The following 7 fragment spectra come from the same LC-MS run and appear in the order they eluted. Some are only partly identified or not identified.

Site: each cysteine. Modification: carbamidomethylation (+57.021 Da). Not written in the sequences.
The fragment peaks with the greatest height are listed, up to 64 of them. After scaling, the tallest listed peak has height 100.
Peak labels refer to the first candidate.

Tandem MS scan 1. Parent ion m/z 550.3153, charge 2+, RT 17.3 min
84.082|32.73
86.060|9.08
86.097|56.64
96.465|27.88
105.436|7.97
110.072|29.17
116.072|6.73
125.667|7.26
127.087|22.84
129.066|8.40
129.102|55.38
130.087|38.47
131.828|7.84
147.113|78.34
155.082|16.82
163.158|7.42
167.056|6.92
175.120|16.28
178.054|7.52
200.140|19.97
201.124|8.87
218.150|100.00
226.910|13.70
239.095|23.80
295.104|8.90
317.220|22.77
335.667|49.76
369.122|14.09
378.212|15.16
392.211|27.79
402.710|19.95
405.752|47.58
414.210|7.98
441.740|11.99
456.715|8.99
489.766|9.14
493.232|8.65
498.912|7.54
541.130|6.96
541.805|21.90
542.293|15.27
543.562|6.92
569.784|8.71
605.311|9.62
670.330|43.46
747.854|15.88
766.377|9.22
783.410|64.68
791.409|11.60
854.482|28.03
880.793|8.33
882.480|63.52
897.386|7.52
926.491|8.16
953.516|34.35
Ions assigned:
m/z 84.08: K-17 immonium
m/z 86.10: L/I immonium
m/z 129.10: y(1)-18
m/z 130.09: y(1)-17
m/z 147.11: y(1)
m/z 200.14: y(2)-18
m/z 201.12: y(2)-17
m/z 218.15: y(2)
m/z 317.22: y(3)
m/z 335.67: b(5)^2
m/z 392.21: b(6)^2
m/z 414.21: b(3)
m/z 441.74: b(7)^2
m/z 541.81: precursor-17^2
m/z 670.33: b(5)
m/z 783.41: b(6)
m/z 854.48: a(7)
m/z 882.48: b(7)
m/z 926.49: y(8)-17
m/z 953.52: b(8)
Candidates:
- RQEQQLVAK: 0.80
Measured neutral mass: 1098.616 Da

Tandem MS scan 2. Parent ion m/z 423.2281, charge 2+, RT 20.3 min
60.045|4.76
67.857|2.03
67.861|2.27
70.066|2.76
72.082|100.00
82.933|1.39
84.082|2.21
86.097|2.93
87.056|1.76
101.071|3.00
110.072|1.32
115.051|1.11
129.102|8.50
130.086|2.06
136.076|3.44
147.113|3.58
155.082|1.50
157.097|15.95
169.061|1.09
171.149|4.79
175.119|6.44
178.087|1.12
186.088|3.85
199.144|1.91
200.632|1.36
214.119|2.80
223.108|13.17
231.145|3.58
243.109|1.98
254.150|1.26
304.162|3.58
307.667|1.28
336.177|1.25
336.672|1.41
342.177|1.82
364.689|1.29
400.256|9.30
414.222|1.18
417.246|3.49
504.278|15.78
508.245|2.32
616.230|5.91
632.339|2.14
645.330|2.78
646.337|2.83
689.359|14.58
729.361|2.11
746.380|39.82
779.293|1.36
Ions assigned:
m/z 72.08: V immonium
m/z 86.10: L/I immonium
m/z 87.06: N immonium
m/z 129.10: a(2)
m/z 157.10: b(2)
m/z 175.12: y(1)
m/z 304.16: y(2)
m/z 336.18: y(6)-18^2
m/z 336.67: y(6)-17^2
m/z 364.69: y(7)-18^2
m/z 414.22: precursor-18^2
m/z 417.25: y(3)
m/z 689.36: y(6)
m/z 746.38: y(7)
Candidates:
- VGNGTLER: 0.60
Measured neutral mass: 844.442 Da

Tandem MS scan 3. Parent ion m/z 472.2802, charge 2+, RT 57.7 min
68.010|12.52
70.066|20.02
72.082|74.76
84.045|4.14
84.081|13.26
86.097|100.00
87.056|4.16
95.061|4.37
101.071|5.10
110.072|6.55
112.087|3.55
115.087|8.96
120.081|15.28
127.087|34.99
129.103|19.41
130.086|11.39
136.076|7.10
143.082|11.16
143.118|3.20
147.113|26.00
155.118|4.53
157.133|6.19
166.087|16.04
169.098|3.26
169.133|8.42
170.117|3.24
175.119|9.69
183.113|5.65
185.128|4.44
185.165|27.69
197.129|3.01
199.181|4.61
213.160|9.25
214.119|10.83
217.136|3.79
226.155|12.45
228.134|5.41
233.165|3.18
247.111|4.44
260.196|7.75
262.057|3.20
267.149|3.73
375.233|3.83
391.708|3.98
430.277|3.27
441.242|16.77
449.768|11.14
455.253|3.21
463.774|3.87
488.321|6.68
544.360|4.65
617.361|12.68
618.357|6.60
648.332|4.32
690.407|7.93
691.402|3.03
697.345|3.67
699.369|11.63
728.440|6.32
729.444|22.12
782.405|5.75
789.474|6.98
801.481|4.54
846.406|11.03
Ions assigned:
m/z 72.08: V immonium
m/z 84.05: E-18 immonium
m/z 86.10: L/I immonium
m/z 112.09: R-17 immonium
m/z 115.09: a(2)
m/z 143.08: b(2)
m/z 175.12: y(1)
m/z 214.12: b(3)
m/z 375.23: y(3)
m/z 463.77: precursor-17^2
m/z 488.32: y(4)
m/z 617.36: y(5)
m/z 801.48: y(7)
Candidates:
- AAALEIVTR: 0.60
Measured neutral mass: 942.546 Da

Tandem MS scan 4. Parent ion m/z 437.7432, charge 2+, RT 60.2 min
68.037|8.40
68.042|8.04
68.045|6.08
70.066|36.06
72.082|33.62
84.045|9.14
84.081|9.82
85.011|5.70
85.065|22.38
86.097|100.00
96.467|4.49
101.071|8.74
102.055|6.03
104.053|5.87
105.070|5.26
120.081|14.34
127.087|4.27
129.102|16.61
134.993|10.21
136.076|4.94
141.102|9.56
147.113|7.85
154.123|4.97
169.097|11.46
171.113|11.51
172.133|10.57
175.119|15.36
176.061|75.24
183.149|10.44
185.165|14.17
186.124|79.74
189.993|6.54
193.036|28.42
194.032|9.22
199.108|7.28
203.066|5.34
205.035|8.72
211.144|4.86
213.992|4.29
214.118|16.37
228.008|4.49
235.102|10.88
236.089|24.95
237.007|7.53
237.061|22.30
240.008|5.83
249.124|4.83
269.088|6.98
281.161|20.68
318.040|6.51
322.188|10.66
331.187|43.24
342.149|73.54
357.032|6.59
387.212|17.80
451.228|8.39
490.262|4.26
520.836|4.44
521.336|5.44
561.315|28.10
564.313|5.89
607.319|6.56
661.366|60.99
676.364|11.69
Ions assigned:
m/z 70.07: P immonium
m/z 72.08: V immonium
m/z 84.05: E-18 immonium
m/z 86.10: L/I immonium
m/z 102.06: E immonium
m/z 120.08: F immonium
m/z 175.12: y(1)
m/z 186.12: a(2)
m/z 214.12: b(2)
m/z 322.19: y(2)
m/z 331.19: y(5)^2
m/z 451.23: y(3)
m/z 564.31: y(4)
m/z 661.37: y(5)
Candidates:
- NVPIEFR: 0.75
Measured neutral mass: 873.472 Da

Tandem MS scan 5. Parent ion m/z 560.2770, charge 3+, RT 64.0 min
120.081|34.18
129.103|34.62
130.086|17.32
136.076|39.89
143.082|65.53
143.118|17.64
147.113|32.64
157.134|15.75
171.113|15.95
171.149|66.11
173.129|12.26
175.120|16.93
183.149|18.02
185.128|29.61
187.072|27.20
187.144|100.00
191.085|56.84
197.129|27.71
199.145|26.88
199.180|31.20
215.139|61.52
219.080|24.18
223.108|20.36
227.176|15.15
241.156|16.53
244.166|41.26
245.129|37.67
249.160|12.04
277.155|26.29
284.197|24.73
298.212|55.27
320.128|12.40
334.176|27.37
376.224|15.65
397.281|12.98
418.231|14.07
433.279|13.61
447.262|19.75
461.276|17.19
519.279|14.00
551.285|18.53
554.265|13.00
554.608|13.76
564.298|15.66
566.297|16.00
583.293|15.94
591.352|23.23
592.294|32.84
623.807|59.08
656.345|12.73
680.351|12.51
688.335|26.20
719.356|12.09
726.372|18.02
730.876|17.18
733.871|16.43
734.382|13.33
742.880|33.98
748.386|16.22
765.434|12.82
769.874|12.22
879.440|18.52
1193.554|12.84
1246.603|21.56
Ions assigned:
m/z 120.08: F immonium
m/z 129.10: y(1)-18
m/z 130.09: y(1)-17
m/z 147.11: y(1)
m/z 191.09: a(2)
m/z 219.08: b(2)
m/z 277.16: y(2)-17
m/z 320.13: b(3)
m/z 566.30: y(11)^2
m/z 591.35: y(5)
m/z 623.81: y(12)^2
m/z 680.35: y(13)^2
m/z 730.88: y(14)^2
m/z 1246.60: y(12)
Candidates:
- SMTIDGSATSHPISFK: 0.90
Elemental formula: C72H115N19O25S
Calculated monoisotopic mass: 1677.8032 Da
Precursor error: +3.5 ppm
Explained intensity: 24%
Backbone bonds with an ion: 6 of 15
Measured neutral mass: 1677.809 Da

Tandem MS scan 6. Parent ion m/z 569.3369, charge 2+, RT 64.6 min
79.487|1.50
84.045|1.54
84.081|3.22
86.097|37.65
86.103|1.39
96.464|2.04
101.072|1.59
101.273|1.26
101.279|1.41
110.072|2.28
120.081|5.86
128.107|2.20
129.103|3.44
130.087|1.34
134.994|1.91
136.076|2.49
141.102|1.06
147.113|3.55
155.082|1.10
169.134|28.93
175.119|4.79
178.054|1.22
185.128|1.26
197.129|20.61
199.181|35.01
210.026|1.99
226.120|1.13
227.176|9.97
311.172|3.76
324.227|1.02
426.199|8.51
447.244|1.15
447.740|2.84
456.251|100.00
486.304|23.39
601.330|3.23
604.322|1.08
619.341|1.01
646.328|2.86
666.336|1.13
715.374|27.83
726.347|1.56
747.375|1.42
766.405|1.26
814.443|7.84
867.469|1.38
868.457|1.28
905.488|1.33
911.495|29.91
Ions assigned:
m/z 86.10: L/I immonium
m/z 169.13: internal PV-28
m/z 175.12: y(1)
m/z 197.13: internal PV
m/z 199.18: a(2)
m/z 227.18: b(2)
m/z 311.17: internal PVN
m/z 324.23: b(3)
m/z 426.20: internal PVND
m/z 447.24: y(8)-18^2
m/z 447.74: y(8)-17^2
m/z 456.25: y(8)^2
m/z 486.30: y(4)
m/z 601.33: y(5)
m/z 715.37: y(6)
m/z 814.44: y(7)
m/z 911.50: y(8)
Candidates:
- LIPVNDPTLR: 0.95
Elemental formula: C51H88N14O15
Calculated monoisotopic mass: 1136.6554 Da
Precursor error: +3.4 ppm
Explained intensity: 85%
Backbone bonds with an ion: 6 of 9
Measured neutral mass: 1136.659 Da

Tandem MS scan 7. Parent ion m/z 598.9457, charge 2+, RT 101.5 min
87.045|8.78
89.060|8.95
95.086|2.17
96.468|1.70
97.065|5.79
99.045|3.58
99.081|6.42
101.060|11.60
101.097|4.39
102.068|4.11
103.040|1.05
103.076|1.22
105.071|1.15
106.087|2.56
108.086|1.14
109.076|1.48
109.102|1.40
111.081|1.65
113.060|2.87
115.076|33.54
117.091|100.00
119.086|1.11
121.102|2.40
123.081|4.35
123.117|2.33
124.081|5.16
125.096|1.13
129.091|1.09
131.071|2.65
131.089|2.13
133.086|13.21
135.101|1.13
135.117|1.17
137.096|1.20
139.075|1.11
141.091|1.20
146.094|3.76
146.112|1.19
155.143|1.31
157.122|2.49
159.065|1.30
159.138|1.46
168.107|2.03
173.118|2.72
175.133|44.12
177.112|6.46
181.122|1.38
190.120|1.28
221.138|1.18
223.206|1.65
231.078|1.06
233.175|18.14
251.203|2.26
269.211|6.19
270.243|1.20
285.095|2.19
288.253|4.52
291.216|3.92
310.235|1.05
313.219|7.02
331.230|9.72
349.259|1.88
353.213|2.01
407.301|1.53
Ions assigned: nothing assigned
Candidates: no reliable match
Measured neutral mass: 1195.877 Da

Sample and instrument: Organisms in this study: Caenorhabditis briggsae and Pristionchus pacificus. The study tests whether the nematode GTSF-1 binds the RNA-dependent RNA polymerase RRF-3, rather than PIWI, across nematode species, and maps the binding domain. Immunoprecipitation with mass spectrometry of GTSF-1 from gravid adult lysates of C. briggsae and P. pacificus was compared with rabbit IgG control pull-downs or gtsf-1 deletion animals, with 4 biological replicates. Experimental condition: material: whole animals (gravid adults); genotype: wild type; treatment: IgG control (rabbit IgG); time: adult; extract: immunoprecipitation. Cleavage enzyme: trypsin. Setup: Q Exactive Plus, HCD.